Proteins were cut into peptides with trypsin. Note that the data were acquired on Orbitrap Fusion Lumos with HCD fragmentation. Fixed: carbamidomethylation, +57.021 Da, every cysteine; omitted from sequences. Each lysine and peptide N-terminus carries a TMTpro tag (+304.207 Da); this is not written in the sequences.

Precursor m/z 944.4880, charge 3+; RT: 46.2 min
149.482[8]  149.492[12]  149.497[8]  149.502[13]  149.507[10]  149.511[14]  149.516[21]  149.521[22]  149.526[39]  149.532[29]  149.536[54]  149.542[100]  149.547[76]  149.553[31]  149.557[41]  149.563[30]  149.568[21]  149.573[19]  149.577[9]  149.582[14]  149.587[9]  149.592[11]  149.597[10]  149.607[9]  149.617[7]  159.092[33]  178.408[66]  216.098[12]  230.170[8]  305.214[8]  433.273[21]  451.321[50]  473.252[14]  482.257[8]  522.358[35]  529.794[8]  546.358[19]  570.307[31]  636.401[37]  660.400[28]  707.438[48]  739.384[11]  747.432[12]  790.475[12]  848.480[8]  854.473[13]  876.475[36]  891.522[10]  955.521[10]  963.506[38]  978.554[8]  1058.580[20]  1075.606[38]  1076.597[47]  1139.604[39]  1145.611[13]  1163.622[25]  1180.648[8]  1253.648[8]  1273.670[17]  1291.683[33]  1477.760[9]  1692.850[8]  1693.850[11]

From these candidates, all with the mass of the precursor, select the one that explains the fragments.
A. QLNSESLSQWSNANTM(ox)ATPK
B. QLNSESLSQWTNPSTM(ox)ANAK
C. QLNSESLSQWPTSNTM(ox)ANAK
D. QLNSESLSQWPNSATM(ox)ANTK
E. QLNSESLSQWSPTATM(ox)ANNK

QLNSESLSQWTNPSTM(ox)ANAK, choice B. b and y ions matched to peaks: 11 for A, 20 for B, 16 for C, 11 for D and 11 for E.

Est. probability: 99%
Matched peaks: {"imm W": 159.092, "int SQ": 216.098, "whole tag": 305.214, "b1": 433.273, "y1": 451.321, "y2": 522.358, "b2": 546.358, "y8++": 570.307, "y3": 636.401, "b3": 660.400, "y4": 707.438, "b4": 747.432, "y5-CH4SO": 790.475, "a5": 848.480, "y5": 854.473, "b5": 876.475, "y6-CH4SO": 891.522, "y6": 955.521, "b6": 963.506, "y7-CH4SO": 978.554, "b7-H2O": 1058.580, "y8-CH4SO": 1075.606, "b7": 1076.597, "y8": 1139.604, "b8-H2O": 1145.611, "b8": 1163.622, "y9": 1253.648, "b9-H2O": 1273.670, "b9": 1291.683, "b10": 1477.760, "b12": 1692.850, "b12 M+1": 1693.850}